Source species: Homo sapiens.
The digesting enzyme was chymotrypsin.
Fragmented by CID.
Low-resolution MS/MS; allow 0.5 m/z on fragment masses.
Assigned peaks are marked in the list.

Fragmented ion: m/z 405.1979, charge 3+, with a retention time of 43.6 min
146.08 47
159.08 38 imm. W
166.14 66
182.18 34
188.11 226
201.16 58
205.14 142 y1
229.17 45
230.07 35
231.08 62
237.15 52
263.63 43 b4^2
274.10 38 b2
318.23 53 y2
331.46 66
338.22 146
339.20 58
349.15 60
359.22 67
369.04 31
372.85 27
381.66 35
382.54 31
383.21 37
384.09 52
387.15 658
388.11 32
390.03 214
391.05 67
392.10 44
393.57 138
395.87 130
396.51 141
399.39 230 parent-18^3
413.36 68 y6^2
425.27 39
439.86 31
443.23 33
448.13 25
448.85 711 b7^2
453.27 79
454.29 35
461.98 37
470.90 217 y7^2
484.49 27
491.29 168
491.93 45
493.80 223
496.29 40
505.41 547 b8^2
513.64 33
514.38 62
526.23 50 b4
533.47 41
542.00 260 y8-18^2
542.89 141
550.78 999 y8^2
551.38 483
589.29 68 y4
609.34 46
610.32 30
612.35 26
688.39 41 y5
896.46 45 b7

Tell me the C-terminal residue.
Tryptophan, written W.

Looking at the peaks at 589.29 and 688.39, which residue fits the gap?
The gap amounts to 99.10; the matching residue is valine (V) at residue mass 99.07.

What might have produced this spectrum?
IC(cam)DHVRDIW
Match confidence: 99%